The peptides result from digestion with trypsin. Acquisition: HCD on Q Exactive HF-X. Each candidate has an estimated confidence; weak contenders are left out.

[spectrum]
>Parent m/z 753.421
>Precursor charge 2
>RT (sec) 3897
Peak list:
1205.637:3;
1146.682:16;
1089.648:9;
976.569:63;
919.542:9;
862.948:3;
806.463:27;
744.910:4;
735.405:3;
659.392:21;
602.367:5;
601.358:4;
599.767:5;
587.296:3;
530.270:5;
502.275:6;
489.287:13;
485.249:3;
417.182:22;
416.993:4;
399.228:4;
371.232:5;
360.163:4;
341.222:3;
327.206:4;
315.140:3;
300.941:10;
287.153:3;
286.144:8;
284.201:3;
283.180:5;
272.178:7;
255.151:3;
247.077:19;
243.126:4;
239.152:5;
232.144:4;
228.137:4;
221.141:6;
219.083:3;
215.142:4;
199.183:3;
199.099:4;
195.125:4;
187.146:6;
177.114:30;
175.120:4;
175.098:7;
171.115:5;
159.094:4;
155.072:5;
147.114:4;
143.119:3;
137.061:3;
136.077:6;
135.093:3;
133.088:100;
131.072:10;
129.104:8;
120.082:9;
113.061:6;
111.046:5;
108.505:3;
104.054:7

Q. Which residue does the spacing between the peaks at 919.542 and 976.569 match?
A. The residue mass of glycine (G) is 57.021, which matches the gap of 57.027.

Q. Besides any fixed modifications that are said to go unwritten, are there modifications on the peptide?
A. No, none to report.

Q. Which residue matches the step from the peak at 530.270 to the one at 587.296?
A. The residue matching the gap of 57.026 is glycine (G), residue mass 57.021.

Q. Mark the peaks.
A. 175.120 is y1 +R; 232.144 is y2 +G; 489.287 is y5 +GTV; 602.367 is y6 +L; 659.392 is y7 +G; 806.463 is y8 +F; 919.542 is y9 +L; 976.569 is y10 +G; 1089.648 is y11 +I; 1146.682 is y12 +G; 247.077 is b2 +MD; 360.163 is b3 +I; 417.182 is b4 +G; 530.270 is b5 +I; 587.296 is b6 +G; 219.083 is a2; 502.275 is a5; 744.910 is prec-17^2; 143.119 is internal IG-28; 171.115 is internal IG; 228.137 is internal GIG; 284.201 is internal IGI; 286.144 is internal DIG; 341.222 is internal IGIG; 371.232 is internal LGTV; 399.228 is internal DIGI; 104.054 is imm M; 120.082 is imm F

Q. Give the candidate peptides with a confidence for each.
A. MDIGIGLFGLGTVGR, 99%

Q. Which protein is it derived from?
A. Homoserine dehydrogenase (KII88_07865, A0AB35G0H6, Leuconostoc gelidum), residues 1 to 15; the same sequence is also encoded elsewhere (other genes: 2).